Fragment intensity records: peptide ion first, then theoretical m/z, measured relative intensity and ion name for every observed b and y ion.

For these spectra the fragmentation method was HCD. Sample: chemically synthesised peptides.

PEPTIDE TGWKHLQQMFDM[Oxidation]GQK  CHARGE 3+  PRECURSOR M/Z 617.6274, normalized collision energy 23
[
147.113:25.02 (y1+)
159.076:19.08 (b2+)
345.156:15.77 (b3+)
362.200:7.15 (b6++)
426.230:93.31 (b7++)
479.228:42.09 (y4+)
490.259:73.05 (b8++)
500.715:9.91 (y8++)
555.779:74.90 (b9++)
564.744:19.75 (y9++)
594.255:33.42 (y5+)
610.310:14.61 (b5+)
621.286:15.82 (y10++)
629.313:26.93 (b10++)
686.827:59.47 (b11++)
689.816:27.03 (y11++)
723.394:39.18 (b6+)
741.324:100.00 (y6+)
753.863:48.36 (y12++)
788.855:5.34 (b13++)
846.903:50.83 (y13++)
851.452:24.98 (b7+)
852.885:20.06 (b14++)
872.364:67.29 (y7+)
875.414:28.76 (y14++)
1000.423:62.45 (y8+)
]

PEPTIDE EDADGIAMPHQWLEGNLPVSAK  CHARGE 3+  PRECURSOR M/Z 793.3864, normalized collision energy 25
[
147.113:3.36 (y1+)
218.150:2.11 (y2+)
245.077:18.33 (b2+)
305.182:5.84 (y3+)
316.114:5.66 (b3+)
431.141:5.83 (b4+)
488.162:5.14 (b5+)
501.303:16.65 (y5+)
601.246:10.82 (b6+)
614.387:3.17 (y6+)
672.284:5.47 (b7+)
728.430:3.79 (y7+)
739.891:14.89 (y13++)
785.452:11.88 (y8+)
788.418:80.62 (y14++)
803.324:3.09 (b8+)
853.938:31.35 (y15++)
889.456:100.00 (y16++)
914.494:13.72 (y9+)
945.998:11.04 (y17++)
974.509:28.59 (y18++)
1027.578:6.99 (y10+)
1032.023:16.08 (y19++)
1067.541:14.10 (y20++)
1213.658:6.07 (y11+)
1341.716:2.87 (y12+)
1478.775:1.22 (y13+)
1575.828:1.53 (y14+)
]

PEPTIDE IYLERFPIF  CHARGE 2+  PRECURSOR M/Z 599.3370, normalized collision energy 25
[
166.086:28.44 (y1+)
277.155:35.62 (b2+)
279.170:2.51 (y2+)
376.223:7.10 (y3+)
390.239:4.87 (b3+)
411.729:6.35 (b6++)
460.255:24.68 (b7++)
461.263:3.03 (y7++)
516.797:10.36 (b8++)
523.292:3.86 (y4+)
542.795:3.34 (y8++)
675.382:5.54 (b5+)
679.393:6.77 (y5+)
808.435:25.32 (y6+)
822.451:27.05 (b6+)
919.504:5.88 (b7+)
921.519:100.00 (y7+)
1032.588:23.58 (b8+)
1084.583:23.03 (y8+)
]

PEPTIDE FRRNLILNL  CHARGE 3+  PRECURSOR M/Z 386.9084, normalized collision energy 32
[
132.102:34.91 (y1+)
230.643:4.37 (b3++)
287.664:40.04 (b4++)
344.206:76.56 (b5++)
400.748:83.45 (b6++)
457.290:29.25 (b7++)
514.312:100.00 (b8++)
687.405:8.59 (b5+)
800.489:5.50 (b6+)
]

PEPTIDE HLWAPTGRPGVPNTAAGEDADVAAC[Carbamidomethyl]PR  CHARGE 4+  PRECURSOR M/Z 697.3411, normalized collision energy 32
[
175.119:6.57 (y1+)
251.150:51.81 (b2+)
272.172:18.71 (y2+)
287.642:1.18 (y5++)
337.176:2.32 (y6++)
432.202:21.33 (y3+)
437.230:14.78 (b3+)
460.248:1.74 (b8++)
495.597:5.91 (b14+++)
503.239:53.86 (y4+)
508.267:22.35 (b4+)
519.276:1.55 (b15+++)
537.286:2.21 (b10++)
574.277:100.00 (y5+)
586.820:42.19 (b11++)
605.319:1.86 (b5+)
635.346:1.24 (b12++)
673.345:36.04 (y6+)
692.368:17.92 (b13++)
705.340:3.55 (b21+++)
706.367:1.99 (b6+)
742.891:19.32 (b14++)
778.410:31.30 (b15++)
788.372:36.91 (y7+)
813.929:22.84 (b16++)
842.439:13.83 (b17++)
859.409:15.72 (y8+)
906.961:7.50 (b18++)
919.490:2.98 (b8+)
934.434:1.22 (y19++)
964.474:10.85 (b19++)
974.436:17.41 (y9+)
999.993:2.95 (b20++)
1057.506:23.86 (b21++)
1103.479:3.91 (y10+)
1160.500:9.24 (y11+)
1172.632:5.90 (b11+)
1231.537:6.62 (y12+)
]

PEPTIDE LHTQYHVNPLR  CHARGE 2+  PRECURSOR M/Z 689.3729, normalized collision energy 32
[
175.119:21.15 (y1+)
251.150:100.00 (b2+)
288.203:2.04 (y2+)
352.198:16.66 (b3+)
368.217:6.99 (y6++)
385.256:16.89 (y3+)
449.748:4.12 (y7++)
480.257:4.47 (b4+)
499.299:20.02 (y4+)
513.778:1.19 (y8++)
564.301:16.50 (y9++)
598.367:18.84 (y5+)
602.317:0.73 (b10++)
632.831:23.50 (y10++)
643.320:4.95 (b5+)
735.426:37.35 (y6+)
780.379:3.44 (b6+)
879.447:3.02 (b7+)
898.489:34.08 (y7+)
993.490:2.86 (b8+)
1026.548:34.35 (y8+)
1090.543:1.19 (b9+)
1127.596:73.00 (y9+)
1203.627:1.31 (b10+)
1264.655:1.05 (y10+)
]

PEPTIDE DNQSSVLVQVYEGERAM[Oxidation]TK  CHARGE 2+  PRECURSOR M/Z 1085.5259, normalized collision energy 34
[
147.113:22.35 (y1+)
230.077:51.56 (b2+)
248.160:13.11 (y2+)
358.136:100.00 (b3+)
445.168:54.05 (b4+)
532.200:18.51 (b5+)
622.334:15.01 (y5+)
631.268:34.06 (b6+)
808.398:55.86 (y7+)
843.421:18.12 (b8+)
937.441:26.39 (y8+)
1100.504:76.46 (y9+)
1199.573:53.86 (y10+)
1327.631:69.63 (y11+)
1426.699:39.09 (y12+)
1539.784:13.16 (y13+)
]

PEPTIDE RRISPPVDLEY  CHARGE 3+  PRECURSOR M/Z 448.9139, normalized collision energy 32
[
182.081:16.91 (y1+)
257.166:0.50 (b4++)
305.693:0.89 (b5++)
311.124:0.18 (y2+)
313.210:0.41 (b2+)
354.219:3.11 (b6++)
403.753:2.90 (b7++)
461.267:100.00 (b8++)
517.809:10.34 (b9++)
582.330:13.00 (b10++)
806.500:0.28 (b7+)
921.526:1.24 (b8+)
1034.611:0.24 (b9+)
]

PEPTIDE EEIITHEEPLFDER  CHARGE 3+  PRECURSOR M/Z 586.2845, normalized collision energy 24
[
175.119:7.38 (y1+)
259.092:21.67 (b2+)
283.632:11.07 (y4++)
304.162:26.25 (y2+)
362.187:3.50 (b6++)
372.177:3.43 (b3+)
388.701:71.83 (y6++)
419.188:25.15 (y3+)
426.709:1.51 (b7++)
491.230:1.81 (b8++)
539.756:2.20 (b9++)
566.257:100.00 (y4+)
586.273:28.00 (y9++)
636.796:89.36 (y10++)
679.341:21.73 (y5+)
693.338:77.05 (y11++)
723.367:5.05 (b6+)
749.880:62.16 (y12++)
776.394:55.13 (y6+)
814.402:7.34 (y13++)
852.410:2.05 (b7+)
905.436:5.75 (y7+)
981.452:8.08 (b8+)
1034.479:8.53 (y8+)
1191.589:2.49 (b10+)
]

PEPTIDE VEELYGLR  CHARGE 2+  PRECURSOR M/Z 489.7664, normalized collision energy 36
[
175.119:35.35 (y1+)
229.118:68.60 (b2+)
254.648:2.42 (y4++)
288.203:22.05 (y2+)
345.224:41.58 (y3+)
358.161:13.88 (b3+)
440.232:0.29 (y7++)
471.245:0.64 (b4+)
508.288:64.45 (y4+)
621.372:53.61 (y5+)
750.414:100.00 (y6+)
879.457:47.63 (y7+)
]

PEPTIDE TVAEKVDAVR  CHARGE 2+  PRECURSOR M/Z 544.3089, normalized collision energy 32
[
175.119:15.53 (y1+)
201.123:46.17 (b2+)
272.160:15.33 (b3+)
344.211:16.26 (y6++)
345.224:19.54 (y3+)
401.203:4.59 (b4+)
408.732:6.01 (y7++)
444.251:65.04 (y8++)
460.251:21.66 (y4+)
493.785:17.68 (y9++)
559.320:41.33 (y5+)
628.366:3.30 (b6+)
687.415:38.21 (y6+)
743.393:3.30 (b7+)
816.457:29.17 (y7+)
887.495:100.00 (y8+)
]

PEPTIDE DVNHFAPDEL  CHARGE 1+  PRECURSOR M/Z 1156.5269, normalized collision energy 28
[
329.146:0.86 (b3+)
466.204:30.00 (b4+)
473.224:6.79 (y4+)
544.261:4.48 (y5+)
613.273:57.81 (b5+)
684.310:100.00 (b6+)
691.330:2.64 (y6+)
781.363:1.45 (b7+)
828.389:7.90 (y7+)
896.390:8.52 (b8+)
942.432:4.18 (y8+)
1025.432:11.25 (b9+)
1041.500:1.51 (y9+)
]

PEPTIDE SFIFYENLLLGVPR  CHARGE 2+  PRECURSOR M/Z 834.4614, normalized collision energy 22
[
175.119:1.74 (y1+)
235.108:22.91 (b2+)
272.172:100.00 (y2+)
348.192:29.20 (b3+)
371.240:18.88 (y3+)
428.262:58.40 (y4+)
495.260:10.90 (b4+)
541.346:28.98 (y5+)
587.335:1.23 (y10++)
654.430:18.31 (y6+)
658.324:5.44 (b5+)
660.869:7.19 (y11++)
717.411:8.12 (y12++)
767.514:5.81 (y7+)
787.366:4.27 (b6+)
790.945:0.27 (y13++)
881.557:14.04 (y8+)
901.409:2.31 (b7+)
1010.599:19.08 (y9+)
1014.493:9.55 (b8+)
1127.577:10.97 (b9+)
1173.663:23.39 (y10+)
1240.661:9.96 (b10+)
1297.683:7.14 (b11+)
1320.731:22.36 (y11+)
1396.751:11.72 (b12+)
1433.815:2.50 (y12+)
]

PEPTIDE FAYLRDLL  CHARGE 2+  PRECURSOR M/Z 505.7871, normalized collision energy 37
[
132.102:7.14 (y1+)
219.113:19.46 (b2+)
245.186:1.08 (y2+)
382.176:1.71 (b3+)
516.314:20.69 (y4+)
629.398:37.48 (y5+)
651.361:1.55 (b5+)
766.388:13.66 (b6+)
792.461:100.00 (y6+)
863.499:58.30 (y7+)
879.472:1.44 (b7+)
]